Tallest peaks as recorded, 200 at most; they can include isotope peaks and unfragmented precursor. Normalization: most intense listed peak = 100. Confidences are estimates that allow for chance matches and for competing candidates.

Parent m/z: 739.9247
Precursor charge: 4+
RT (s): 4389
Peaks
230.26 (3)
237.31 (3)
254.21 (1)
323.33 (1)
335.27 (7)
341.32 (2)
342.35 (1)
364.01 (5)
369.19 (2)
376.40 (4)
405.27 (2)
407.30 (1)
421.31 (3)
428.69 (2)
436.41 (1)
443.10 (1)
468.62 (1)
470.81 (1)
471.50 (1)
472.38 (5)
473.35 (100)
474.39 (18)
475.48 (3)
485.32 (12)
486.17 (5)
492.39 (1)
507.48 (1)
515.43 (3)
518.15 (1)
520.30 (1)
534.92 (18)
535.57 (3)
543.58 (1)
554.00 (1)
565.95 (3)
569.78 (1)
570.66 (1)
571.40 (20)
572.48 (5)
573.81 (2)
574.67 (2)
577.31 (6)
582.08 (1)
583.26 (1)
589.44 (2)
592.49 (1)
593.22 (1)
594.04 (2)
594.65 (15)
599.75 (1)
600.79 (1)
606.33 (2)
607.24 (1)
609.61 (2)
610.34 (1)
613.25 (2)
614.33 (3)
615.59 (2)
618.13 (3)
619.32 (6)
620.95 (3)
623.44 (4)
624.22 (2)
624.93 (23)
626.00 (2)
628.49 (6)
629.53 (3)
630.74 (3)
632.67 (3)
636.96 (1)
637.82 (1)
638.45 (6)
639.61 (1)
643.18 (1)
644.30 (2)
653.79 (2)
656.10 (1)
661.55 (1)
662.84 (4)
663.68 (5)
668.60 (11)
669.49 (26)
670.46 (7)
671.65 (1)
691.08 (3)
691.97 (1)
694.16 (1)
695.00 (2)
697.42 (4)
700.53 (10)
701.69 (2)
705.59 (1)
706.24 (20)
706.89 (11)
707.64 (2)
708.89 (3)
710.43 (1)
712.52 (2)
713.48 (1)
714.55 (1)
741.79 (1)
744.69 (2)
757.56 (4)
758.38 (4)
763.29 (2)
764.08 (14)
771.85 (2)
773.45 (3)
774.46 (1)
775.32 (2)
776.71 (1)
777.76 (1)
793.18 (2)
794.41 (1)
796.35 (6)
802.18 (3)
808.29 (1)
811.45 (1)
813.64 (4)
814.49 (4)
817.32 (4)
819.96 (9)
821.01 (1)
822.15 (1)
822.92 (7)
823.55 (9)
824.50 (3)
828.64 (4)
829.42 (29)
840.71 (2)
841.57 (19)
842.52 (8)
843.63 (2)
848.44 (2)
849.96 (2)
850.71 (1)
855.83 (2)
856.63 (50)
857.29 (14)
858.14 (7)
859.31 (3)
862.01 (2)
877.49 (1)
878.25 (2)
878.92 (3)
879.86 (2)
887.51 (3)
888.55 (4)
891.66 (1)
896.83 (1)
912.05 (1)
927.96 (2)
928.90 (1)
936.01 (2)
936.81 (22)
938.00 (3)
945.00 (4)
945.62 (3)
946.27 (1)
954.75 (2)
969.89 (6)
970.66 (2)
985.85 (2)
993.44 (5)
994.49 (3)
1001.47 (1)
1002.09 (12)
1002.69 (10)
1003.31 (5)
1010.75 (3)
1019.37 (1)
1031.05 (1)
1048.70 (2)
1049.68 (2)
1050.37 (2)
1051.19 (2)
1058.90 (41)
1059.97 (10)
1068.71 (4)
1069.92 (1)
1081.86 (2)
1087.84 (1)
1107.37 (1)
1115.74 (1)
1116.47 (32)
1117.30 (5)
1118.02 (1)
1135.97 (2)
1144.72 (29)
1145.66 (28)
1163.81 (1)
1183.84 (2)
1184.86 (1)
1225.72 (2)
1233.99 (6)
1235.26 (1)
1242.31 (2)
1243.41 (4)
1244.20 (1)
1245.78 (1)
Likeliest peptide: [TMT6plex]-LATIIDIVDGNK[TMT6plex]C[Carbamidomethyl]MIDGPVPK[TMT6plex]
Assignment confidence: confident
Modified residues: a TMT 6/10/11-plex tag on the N-terminus, a TMT 6/10/11-plex tag on K12, carbamidomethylation on C13 and a TMT 6/10/11-plex tag on K21 | Molecular formula: C123[13C]12H229N28[15N]3O37S2 | Theoretical neutral mass: 2955.6746 Da | Cleavages seen: 11 of 20 | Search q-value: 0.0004 | Species: Pelagomonas calceolata | Neutral mass: 2955.670 Da | Order not fixed by the main ion series: L1-T3, I5-I7, V8-D9, G10-C13, P18-V19
Peak labels:
y1	376.40
y2	473.35
y2 13C	474.39
b7(2+)	485.32
b3	515.43
b4	628.49
b4 13C	629.53
y4	669.49
y4 13C	670.46
y6-H2O	823.55
y6	841.57
y6 13C	842.52
b6 or b12(2+)	856.63
b13(2+)	936.81
y7	954.75
b14(2+)	1002.09
b15(2+)	1058.90
b16(2+)	1116.47
b17(2+)	1144.72
b9	1183.84
b9 13C	1184.86

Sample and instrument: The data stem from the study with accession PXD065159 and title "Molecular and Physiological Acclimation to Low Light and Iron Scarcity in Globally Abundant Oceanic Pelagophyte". This one is from Pelagomonas calceolata. Experimental condition: strain: CCMP1756; material: cells; medium: Aquil synthetic seawater; mixed conditions: iron replete, deplete and resupply at high and low light, day and night, plus pooled reference; fraction: 9. Proteins were cut into peptides with trypsin. MS instrument: LTQ Orbitrap Velos | fragmentation: CID. The fragment scans are low resolution (about ±0.5 m/z).